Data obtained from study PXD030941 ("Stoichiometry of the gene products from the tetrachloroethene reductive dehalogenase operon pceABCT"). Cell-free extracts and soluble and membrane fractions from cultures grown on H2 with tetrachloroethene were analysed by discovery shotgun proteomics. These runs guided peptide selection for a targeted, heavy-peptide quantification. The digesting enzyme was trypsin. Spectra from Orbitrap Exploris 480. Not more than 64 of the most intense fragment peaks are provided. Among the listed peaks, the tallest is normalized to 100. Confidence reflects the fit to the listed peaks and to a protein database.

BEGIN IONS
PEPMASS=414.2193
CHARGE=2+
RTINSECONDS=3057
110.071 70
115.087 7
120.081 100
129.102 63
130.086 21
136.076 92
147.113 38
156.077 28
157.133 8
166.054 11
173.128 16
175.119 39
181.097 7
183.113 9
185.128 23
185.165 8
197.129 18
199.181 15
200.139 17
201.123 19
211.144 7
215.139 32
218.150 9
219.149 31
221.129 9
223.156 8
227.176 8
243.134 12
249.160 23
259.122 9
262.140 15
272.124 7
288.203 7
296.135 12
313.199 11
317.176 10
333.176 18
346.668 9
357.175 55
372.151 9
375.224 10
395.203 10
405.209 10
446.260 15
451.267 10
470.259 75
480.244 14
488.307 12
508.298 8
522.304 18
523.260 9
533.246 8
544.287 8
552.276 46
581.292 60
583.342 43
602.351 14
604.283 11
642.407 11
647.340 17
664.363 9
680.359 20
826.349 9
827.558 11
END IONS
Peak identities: y1 +K (147.113), y3 +GE (333.176), y4 +F (480.244), y5 +T (581.292), y6 +V (680.359), b5 (552.276), y1-H2O (129.102), y1-NH3 (130.086), a2 (219.149), prec-H2O^2+ (405.209), immonium F (120.081)
ID: FVTFGEK, 99%
Modified residues: none | Calculated monoisotopic mass: 826.4225 Da | Cleavages seen: 6 of 6 | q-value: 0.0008 | Neutral mass: 826.424 Da | Specificity: one end was not made by the enzyme